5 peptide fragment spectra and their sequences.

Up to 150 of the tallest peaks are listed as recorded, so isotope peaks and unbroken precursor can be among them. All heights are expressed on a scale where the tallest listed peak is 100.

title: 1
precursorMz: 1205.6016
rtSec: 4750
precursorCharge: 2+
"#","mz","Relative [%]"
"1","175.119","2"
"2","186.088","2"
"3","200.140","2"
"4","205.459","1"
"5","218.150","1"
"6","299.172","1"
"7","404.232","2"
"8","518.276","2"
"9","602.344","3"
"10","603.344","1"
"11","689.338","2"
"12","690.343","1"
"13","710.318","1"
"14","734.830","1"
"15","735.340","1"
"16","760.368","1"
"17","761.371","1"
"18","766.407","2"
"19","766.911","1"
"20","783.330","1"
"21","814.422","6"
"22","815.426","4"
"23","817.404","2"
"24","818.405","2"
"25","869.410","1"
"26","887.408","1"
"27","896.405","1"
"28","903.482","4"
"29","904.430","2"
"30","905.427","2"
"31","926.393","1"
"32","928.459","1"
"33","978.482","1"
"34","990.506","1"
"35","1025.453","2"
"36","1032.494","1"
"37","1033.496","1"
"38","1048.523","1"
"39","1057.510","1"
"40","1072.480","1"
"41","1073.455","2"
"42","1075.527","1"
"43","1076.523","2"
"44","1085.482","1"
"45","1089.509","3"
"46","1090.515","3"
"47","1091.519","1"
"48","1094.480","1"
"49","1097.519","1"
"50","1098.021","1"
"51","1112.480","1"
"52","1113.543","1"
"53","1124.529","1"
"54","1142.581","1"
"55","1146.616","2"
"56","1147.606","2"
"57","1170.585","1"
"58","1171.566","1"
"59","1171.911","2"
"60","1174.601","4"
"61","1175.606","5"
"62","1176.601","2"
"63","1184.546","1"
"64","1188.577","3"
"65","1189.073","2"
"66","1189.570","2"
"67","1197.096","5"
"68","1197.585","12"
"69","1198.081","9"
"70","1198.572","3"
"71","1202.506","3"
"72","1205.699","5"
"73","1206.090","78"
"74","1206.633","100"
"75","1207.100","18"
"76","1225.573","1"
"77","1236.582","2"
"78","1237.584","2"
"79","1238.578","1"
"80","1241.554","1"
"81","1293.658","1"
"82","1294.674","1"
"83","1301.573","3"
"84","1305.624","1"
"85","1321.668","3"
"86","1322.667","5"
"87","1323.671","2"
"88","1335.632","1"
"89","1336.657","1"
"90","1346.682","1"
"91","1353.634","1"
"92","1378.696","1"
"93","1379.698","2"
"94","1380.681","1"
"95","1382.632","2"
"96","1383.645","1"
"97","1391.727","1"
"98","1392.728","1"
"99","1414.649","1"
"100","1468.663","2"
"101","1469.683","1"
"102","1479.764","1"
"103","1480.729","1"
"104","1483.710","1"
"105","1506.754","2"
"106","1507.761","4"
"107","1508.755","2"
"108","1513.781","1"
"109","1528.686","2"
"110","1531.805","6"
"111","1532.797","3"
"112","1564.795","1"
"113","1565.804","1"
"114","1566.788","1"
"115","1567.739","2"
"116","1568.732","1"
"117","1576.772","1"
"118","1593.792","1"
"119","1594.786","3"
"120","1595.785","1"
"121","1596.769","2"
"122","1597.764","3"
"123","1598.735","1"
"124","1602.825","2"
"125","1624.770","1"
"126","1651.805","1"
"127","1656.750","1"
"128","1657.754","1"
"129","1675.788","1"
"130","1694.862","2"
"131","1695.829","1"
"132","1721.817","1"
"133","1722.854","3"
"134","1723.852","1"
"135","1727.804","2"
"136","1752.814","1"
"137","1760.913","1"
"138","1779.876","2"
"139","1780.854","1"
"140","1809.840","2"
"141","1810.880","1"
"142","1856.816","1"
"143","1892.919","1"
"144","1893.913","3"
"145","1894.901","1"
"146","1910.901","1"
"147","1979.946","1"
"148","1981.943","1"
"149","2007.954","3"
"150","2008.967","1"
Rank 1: GQIFRPDNFVFGQSGAGNNWAK
How sure: 90%
Lower-ranked matches: none
Fragment assignments: 218.15 (y2), 404.23 (y3), 518.28 (y4), 689.34 (y6), 760.37 (y7), 817.40 (y8), 904.43 (y9), 1032.49 (y10), 1089.51 (y11), 1236.58 (y12), 1335.63 (y13), 1596.77 (y15), 186.09 (b2), 299.17 (b3), 602.34 (b5), 814.42 (b7), 928.46 (b8), 1075.53 (b9), 1174.60 (b10), 1321.67 (b11), 1378.70 (b12), 1506.75 (b13), 1593.79 (b14), 1721.82 (b16), 1892.92 (b18), 200.14 (y2-H2O), 887.41 (y9-NH3), 1072.48 (y11-NH3), 896.41 (y17-NH3++), 1057.51 (b9-H2O), 1576.77 (b14-NH3), 1146.62 (a10), 1197.10 (precursor-NH3++), 603.34 (b5 isotope), 690.34 (y6 isotope), 761.37 (y7 isotope), 815.43 (b7 isotope), 818.41 (y8 isotope), 905.43 (y9 isotope), 1033.50 (y10 isotope), 1076.52 (b9 isotope), 1090.52 (y11 isotope), 1091.52 (y11 2nd isotope), 1175.61 (b10 isotope), 1176.60 (b10 2nd isotope), 1237.58 (y12 isotope), 1238.58 (y12 2nd isotope), 1322.67 (b11 isotope), 1323.67 (b11 2nd isotope), 1379.70 (b12 isotope), 1507.76 (b13 isotope), 1508.76 (b13 2nd isotope)

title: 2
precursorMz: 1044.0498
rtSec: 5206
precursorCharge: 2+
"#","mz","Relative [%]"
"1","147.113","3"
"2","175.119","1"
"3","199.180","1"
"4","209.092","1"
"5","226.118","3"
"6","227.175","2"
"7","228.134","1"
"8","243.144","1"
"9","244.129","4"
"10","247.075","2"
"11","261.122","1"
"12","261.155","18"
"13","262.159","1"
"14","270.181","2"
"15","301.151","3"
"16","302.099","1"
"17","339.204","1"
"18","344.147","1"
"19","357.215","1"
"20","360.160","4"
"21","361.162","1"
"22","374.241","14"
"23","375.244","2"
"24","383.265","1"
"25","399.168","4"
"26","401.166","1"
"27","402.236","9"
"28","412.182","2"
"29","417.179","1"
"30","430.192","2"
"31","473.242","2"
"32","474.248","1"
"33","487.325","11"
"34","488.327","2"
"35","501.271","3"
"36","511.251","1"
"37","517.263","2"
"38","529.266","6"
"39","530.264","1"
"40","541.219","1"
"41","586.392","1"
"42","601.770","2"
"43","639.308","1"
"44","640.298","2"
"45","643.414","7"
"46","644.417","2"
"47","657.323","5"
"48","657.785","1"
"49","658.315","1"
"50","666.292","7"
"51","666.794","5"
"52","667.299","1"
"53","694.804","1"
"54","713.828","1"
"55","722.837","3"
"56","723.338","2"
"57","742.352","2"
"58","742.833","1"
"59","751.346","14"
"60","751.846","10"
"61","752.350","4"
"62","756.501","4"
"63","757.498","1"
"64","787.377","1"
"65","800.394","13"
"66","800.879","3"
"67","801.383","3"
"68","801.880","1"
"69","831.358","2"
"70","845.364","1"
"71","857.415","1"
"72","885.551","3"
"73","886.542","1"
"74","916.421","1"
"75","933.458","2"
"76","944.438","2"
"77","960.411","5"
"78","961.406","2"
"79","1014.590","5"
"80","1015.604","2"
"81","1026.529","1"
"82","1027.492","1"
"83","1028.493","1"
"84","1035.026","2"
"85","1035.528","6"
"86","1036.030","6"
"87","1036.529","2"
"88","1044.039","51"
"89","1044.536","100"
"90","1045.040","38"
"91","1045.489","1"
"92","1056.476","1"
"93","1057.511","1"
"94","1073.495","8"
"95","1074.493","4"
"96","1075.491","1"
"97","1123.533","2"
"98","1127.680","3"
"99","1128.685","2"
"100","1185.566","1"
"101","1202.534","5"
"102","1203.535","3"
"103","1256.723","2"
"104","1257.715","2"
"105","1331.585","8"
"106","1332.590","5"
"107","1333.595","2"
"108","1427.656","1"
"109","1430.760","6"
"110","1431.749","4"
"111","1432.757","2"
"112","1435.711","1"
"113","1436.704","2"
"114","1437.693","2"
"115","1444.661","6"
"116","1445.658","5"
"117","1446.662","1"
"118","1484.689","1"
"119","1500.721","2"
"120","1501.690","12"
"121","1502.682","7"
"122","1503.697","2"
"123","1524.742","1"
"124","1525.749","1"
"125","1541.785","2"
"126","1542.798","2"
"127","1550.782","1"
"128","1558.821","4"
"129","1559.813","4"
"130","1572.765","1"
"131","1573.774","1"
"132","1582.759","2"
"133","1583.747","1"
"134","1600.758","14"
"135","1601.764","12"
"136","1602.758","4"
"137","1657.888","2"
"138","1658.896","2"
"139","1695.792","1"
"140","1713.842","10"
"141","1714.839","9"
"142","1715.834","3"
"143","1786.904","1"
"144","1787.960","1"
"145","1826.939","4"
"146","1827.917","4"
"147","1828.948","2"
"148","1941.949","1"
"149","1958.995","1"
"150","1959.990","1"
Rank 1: KGDEVQC[+71.0371]EIEELGVIINK
How sure: 90%
Lower-ranked matches: none
Fragment assignments: 147.11 (y1), 261.16 (y2), 374.24 (y3), 487.33 (y4), 586.39 (y5), 643.41 (y6), 756.50 (y7), 885.55 (y8), 1014.59 (y9), 1127.68 (y10), 1256.72 (y11), 1430.76 (y12), 1558.82 (y13), 1657.89 (y14), 1786.90 (y15), 1959.00 (y17), 301.15 (b3), 430.19 (b4), 529.27 (b5), 657.32 (b6), 831.36 (b7), 960.41 (b8), 1073.50 (b9), 1202.53 (b10), 601.77 (b10++), 1331.59 (b11), 666.29 (b11++), 1444.66 (b12), 722.84 (b12++), 1501.69 (b13), 751.35 (b13++), 1600.76 (b14), 800.88 (b14++), 1713.84 (b15), 857.42 (b15++), 1826.94 (b16), 243.14 (y2-H2O), 244.13 (y2-NH3), 357.22 (y3-NH3), 1541.79 (y13-NH3), 1941.95 (y17-NH3), 412.18 (b4-H2O), 511.25 (b5-H2O), 639.31 (b6-H2O), 640.30 (b6-NH3), 1056.48 (b9-NH3), 657.79 (b11-NH3++), 1427.66 (b12-NH3), 713.83 (b12-H2O++), 742.35 (b13-H2O++), 742.83 (b13-NH3++), 1582.76 (b14-H2O), 501.27 (a5), 1572.77 (a14), 1035.03 (precursor-H2O++), 1035.53 (precursor-NH3++), 1044.04 (precursor++), 199.18 (int(II-CO)), 227.18 (int(II)), 228.13 (int(VQ)), 270.18 (int(LGV)), 302.10 (int(GDE)), 344.15 (int(DEV)), 383.27 (int(LGVI)), 399.17 (int(C[+71.0371]EI-H2O)), 401.17 (int(GDEV)), 417.18 (int(C[+71.0371]EI)), 262.16 (y2 isotope), 375.24 (y3 isotope), 488.33 (y4 isotope), 644.42 (y6 isotope), 666.79 (b11++ isotope), 667.30 (b11++ 2nd isotope), 723.34 (b12++ isotope), 751.85 (b13++ isotope), 752.35 (b13++ 2nd isotope), 757.50 (y7 isotope), 801.38 (b14++ isotope), 801.88 (b14++ 2nd isotope), 961.41 (b8 isotope), 1036.03 (precursor-NH3++ isotope), 1036.53 (precursor-NH3++ 2nd isotope), 1044.54 (precursor++ isotope), 1045.04 (precursor++ 2nd isotope), 1074.49 (b9 isotope), 1075.49 (b9 2nd isotope), 1128.69 (y10 isotope), 1203.54 (b10 isotope), 1257.72 (y11 isotope), 1332.59 (b11 isotope), 1333.60 (b11 2nd isotope), 1445.66 (b12 isotope), 1446.66 (b12 2nd isotope), 1502.68 (b13 isotope), 1503.70 (b13 2nd isotope), 1542.80 (y13-NH3 isotope), 1559.81 (y13 isotope), 1573.77 (a14 isotope), 1601.76 (b14 isotope), 1602.76 (b14 2nd isotope), 1658.90 (y14 isotope), 1714.84 (b15 isotope), 1715.83 (b15 2nd isotope), 1959.99 (y17 isotope)

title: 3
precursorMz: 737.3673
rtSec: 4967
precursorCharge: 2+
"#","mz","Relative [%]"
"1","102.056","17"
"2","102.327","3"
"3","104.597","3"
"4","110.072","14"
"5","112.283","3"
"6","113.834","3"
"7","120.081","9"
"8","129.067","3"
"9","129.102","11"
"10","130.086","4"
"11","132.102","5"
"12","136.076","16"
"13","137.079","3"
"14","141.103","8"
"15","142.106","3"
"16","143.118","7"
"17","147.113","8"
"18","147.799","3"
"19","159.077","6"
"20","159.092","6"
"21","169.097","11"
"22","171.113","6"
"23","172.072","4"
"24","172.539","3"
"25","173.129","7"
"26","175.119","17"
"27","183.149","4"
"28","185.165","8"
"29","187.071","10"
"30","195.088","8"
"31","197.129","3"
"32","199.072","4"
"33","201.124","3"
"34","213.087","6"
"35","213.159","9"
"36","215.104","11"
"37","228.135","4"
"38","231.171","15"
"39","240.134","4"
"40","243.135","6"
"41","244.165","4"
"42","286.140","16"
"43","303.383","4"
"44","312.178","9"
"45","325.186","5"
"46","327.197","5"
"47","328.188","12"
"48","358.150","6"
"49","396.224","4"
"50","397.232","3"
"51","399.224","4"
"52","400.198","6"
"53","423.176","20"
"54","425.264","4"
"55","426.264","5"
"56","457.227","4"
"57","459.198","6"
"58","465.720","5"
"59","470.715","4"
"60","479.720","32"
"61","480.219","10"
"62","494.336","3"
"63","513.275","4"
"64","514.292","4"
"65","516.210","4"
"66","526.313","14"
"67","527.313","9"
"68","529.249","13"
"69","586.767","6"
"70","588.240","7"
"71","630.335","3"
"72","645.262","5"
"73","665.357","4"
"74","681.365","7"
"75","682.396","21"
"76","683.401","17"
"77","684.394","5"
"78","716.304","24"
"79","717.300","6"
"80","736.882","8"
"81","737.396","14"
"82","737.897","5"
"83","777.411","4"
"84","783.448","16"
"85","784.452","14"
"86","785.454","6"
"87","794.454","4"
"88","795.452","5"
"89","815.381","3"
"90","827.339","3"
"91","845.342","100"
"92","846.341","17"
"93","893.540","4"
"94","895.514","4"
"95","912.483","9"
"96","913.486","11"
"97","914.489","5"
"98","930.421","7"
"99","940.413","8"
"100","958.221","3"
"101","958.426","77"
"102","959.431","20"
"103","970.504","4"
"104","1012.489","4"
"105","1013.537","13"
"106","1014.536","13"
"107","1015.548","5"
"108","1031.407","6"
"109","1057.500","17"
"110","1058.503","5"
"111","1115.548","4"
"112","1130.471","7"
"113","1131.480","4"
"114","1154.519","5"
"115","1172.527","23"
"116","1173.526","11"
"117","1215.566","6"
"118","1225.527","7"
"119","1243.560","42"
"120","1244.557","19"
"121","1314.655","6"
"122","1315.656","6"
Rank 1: GHYTEGAELVDAVL
How sure: 99%
Lower-ranked matches: none
Fragment assignments: 132.10 (y1), 231.17 (y2), 195.09 (b2), 358.15 (b3), 459.20 (b4), 588.24 (b5), 645.26 (b6), 716.30 (b7), 845.34 (b8), 423.18 (b8++), 958.43 (b9), 479.72 (b9++), 1057.50 (b10), 529.25 (b10++), 1172.53 (b11), 586.77 (b11++), 1243.56 (b12), 213.16 (y2-H2O), 399.22 (y4-H2O), 827.34 (b8-H2O), 940.41 (b9-H2O), 470.72 (b9-H2O++), 1154.52 (b11-H2O), 1215.57 (a12), 129.07 (int(GA)), 143.12 (int(AV-CO)), 159.08 (int(EG-CO)), 171.11 (int(AV)), 187.07 (int(EG)), 215.10 (int(VD)), 243.14 (int(EL)), 286.14 (int(VDA)), 328.19 (int(LVD)), 457.23 (int(ELVD)), 102.06 (Imm-E), 110.07 (Imm-H), 136.08 (Imm-Y), 137.08 (Imm-Y isotope), 480.22 (b9++ isotope), 846.34 (b8 isotope), 959.43 (b9 isotope), 1058.50 (b10 isotope), 1173.53 (b11 isotope), 1244.56 (b12 isotope)

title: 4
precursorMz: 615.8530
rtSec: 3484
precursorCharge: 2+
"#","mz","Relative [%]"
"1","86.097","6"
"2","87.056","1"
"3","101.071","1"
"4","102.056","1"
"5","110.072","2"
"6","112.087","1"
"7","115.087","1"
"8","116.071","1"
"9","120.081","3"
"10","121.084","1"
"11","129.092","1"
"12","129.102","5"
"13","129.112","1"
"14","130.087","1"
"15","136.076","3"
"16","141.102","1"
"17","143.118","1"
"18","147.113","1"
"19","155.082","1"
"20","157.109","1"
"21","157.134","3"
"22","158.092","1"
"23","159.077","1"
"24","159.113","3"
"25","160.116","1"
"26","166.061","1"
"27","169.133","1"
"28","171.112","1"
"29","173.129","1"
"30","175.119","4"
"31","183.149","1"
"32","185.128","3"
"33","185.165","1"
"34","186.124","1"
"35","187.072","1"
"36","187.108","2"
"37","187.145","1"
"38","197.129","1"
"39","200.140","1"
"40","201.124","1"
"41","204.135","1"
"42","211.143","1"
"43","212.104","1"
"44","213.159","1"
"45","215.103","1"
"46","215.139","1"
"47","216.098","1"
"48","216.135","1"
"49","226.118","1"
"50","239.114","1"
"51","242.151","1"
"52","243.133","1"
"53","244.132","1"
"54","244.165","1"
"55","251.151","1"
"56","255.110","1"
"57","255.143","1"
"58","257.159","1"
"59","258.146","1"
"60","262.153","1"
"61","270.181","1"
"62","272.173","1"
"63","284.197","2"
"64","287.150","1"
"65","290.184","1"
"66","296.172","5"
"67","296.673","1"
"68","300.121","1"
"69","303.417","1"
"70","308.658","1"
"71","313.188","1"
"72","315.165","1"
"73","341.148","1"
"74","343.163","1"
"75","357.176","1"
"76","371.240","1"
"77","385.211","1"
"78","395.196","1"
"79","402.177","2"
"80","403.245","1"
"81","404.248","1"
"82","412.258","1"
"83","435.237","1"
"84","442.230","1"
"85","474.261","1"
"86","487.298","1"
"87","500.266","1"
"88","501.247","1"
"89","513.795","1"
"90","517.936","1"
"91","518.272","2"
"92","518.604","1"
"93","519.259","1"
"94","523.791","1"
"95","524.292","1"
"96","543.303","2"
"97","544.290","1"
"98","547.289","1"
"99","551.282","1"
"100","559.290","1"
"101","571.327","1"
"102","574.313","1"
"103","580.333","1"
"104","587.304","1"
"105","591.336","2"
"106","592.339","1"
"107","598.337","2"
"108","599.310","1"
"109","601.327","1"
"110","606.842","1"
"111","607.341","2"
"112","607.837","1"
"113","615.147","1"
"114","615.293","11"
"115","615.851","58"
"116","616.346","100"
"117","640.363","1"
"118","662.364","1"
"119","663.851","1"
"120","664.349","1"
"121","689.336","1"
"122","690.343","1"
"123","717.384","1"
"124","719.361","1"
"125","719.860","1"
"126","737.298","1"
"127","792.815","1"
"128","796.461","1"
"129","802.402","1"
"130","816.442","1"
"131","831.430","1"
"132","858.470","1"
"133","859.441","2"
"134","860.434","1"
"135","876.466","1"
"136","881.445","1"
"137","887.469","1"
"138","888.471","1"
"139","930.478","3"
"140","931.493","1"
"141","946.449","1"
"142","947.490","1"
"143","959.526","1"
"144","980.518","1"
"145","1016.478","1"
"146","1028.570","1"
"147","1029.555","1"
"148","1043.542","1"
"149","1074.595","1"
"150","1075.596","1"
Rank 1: ALVAGIDRYPR
How sure: 99%
Lower-ranked matches: none
Fragment assignments: 175.12 (y1), 272.17 (y2), 435.24 (y3), 591.34 (y4), 876.47 (y7), 947.49 (y8), 474.26 (y8++), 523.79 (y9++), 580.33 (y10++), 185.13 (b2), 284.20 (b3), 412.26 (b5), 640.36 (b7), 796.46 (b8), 959.53 (b9), 157.11 (y1-H2O), 158.09 (y1-NH3), 255.14 (y2-NH3), 574.31 (y4-NH3), 689.34 (y5-NH3), 858.47 (y7-H2O), 859.44 (y7-NH3), 930.48 (y8-NH3), 1028.57 (y9-H2O), 1029.56 (y9-NH3), 571.33 (y10-H2O++), 157.13 (a2), 606.84 (precursor-H2O++), 607.34 (precursor-NH3++), 615.85 (precursor++), 242.15 (int(AGI)), 357.18 (int(AGID)), 86.10 (Imm-L/I), 112.09 (Imm-R-NH3), 129.11 (Imm-R), 136.08 (Imm-Y), 524.29 (y9++ isotope), 592.34 (y4 isotope), 607.84 (precursor-NH3++ isotope), 690.34 (y5-NH3 isotope)

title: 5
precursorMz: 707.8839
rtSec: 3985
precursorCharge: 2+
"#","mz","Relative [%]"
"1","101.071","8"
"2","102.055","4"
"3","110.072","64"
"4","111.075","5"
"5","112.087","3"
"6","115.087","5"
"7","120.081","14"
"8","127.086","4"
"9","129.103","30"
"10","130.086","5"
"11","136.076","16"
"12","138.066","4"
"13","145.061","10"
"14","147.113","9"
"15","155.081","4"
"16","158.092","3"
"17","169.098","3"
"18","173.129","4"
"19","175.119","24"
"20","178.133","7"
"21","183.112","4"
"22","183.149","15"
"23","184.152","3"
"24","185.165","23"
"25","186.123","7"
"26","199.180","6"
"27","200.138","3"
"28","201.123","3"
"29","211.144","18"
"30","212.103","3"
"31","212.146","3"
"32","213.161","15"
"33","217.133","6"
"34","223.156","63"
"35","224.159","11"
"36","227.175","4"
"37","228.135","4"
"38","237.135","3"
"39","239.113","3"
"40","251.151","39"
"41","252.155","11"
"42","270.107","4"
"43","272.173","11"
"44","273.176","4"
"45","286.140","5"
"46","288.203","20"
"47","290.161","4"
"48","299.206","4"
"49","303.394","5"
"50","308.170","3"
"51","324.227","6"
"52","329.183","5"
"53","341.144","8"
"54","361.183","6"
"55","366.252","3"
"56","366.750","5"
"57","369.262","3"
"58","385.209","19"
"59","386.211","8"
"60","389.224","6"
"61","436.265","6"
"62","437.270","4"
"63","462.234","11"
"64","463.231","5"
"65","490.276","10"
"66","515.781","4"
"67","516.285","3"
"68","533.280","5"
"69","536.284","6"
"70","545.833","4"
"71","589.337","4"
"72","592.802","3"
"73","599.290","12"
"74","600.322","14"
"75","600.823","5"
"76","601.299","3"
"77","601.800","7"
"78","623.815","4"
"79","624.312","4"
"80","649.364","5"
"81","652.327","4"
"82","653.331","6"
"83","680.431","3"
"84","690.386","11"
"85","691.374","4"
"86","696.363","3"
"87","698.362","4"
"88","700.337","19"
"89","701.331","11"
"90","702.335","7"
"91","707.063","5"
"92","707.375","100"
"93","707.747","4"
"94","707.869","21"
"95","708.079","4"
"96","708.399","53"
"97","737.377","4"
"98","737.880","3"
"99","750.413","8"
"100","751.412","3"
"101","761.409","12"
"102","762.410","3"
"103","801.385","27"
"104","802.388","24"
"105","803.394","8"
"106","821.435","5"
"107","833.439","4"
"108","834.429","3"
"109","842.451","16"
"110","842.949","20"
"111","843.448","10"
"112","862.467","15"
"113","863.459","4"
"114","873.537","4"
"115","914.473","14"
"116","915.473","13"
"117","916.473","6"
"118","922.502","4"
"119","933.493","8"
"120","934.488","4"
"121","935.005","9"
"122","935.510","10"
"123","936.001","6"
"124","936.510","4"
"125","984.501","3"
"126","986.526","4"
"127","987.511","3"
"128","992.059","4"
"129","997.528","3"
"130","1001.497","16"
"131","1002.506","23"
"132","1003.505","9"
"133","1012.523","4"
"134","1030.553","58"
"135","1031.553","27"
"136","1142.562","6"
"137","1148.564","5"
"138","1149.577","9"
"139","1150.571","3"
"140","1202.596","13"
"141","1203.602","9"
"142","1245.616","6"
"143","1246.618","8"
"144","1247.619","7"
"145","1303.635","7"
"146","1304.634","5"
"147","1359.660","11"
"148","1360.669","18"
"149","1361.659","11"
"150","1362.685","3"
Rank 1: VID[+57.0215]PATATSVDLR
How sure: 90%
Lower-ranked matches: none
Fragment assignments: 175.12 (y1), 288.20 (y2), 589.34 (y5), 690.39 (y6), 761.41 (y7), 862.47 (y8), 933.49 (y9), 1030.55 (y10), 515.78 (y10++), 1202.60 (y11), 601.80 (y11++), 213.16 (b2), 385.21 (b3), 1012.52 (b10), 158.09 (y1-NH3), 592.80 (y11-H2O++), 185.17 (a2), 341.14 (int(D[+57.0215]PA)), 112.09 (Imm-R-NH3), 386.21 (b3 isotope), 516.29 (y10++ isotope), 762.41 (y7 isotope), 1031.55 (y10 isotope), 1203.60 (y11 isotope)

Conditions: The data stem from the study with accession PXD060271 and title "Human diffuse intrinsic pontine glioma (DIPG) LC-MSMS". Source species: Homo sapiens. Conditions of this sample: material: cells; extract: anti-Flag immunoprecipitation. Protease used: trypsin. Measured on Q Exactive HF (HCD).